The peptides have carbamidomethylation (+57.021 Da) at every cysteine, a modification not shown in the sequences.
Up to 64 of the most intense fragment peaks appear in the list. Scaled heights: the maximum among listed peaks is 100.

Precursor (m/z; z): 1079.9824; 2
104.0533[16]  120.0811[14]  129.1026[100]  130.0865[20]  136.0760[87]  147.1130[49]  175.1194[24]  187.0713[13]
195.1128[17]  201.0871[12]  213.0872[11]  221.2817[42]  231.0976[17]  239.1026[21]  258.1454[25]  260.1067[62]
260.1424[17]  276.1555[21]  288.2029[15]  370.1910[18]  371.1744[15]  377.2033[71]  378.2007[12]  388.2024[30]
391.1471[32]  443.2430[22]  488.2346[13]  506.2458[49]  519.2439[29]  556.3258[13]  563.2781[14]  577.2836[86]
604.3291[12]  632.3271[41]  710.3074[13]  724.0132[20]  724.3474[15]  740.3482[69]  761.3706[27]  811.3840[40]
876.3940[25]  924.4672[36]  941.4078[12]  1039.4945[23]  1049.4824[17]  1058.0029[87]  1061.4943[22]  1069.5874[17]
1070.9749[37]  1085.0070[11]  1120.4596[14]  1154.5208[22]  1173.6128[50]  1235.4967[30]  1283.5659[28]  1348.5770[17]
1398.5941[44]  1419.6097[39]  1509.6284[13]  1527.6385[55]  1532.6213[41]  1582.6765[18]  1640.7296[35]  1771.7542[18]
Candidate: KMQMLEDEDDLAYAETEK
Confidence in the match: confident
Mods: none
Formula: C90H143N21O36S2
Theoretical neutral mass: 2157.9446 Da
Cleavages seen: 16 of 17
Precursor neutral mass: 2157.950 Da
Fragment assignments:
ion	m/z
y1+	147.1130
y2+	276.1555
y3+	377.2033
y4+	506.2458
y5+	577.2836
y6+	740.3482
y7+	811.3840
y8+	924.4672
y9+	1039.4945
y10+	1154.5208
y11+	1283.5659
y12+	1398.5941
y13+	1527.6385
y14+	1640.7296
y15+	1771.7542
b2+	260.1424
b3+	388.2024
b4+	519.2439
b5+	632.3271
b6+	761.3706
b7+	876.3940
b9+	1120.4596
b10+	1235.4967
b11+	1348.5770
b12+	1419.6097
b12++	710.3074
b13+	1582.6765
y1-H2O+	129.1026
y1-NH3+	130.0865
y2-H2O+	258.1454
y4-H2O+	488.2346
y13-H2O+	1509.6284
y16-H2O++	941.4078
b3-H2O+	370.1910
b3-NH3+	371.1744
a5+	604.3291
precursor-H2O++	1070.9749
int. AE	201.0871
int. ET-H2O	213.0872
int. ET	231.0976
int. MQ	260.1067
int. MQM	391.1471
immonium M	104.0533
immonium Y	136.0760

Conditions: The sample analysed here came from Homo sapiens. Recorded for this sample: material: kidney tissue; method: LC-MS/MS, Q Exactive HF. Ion dissociation was performed by HCD.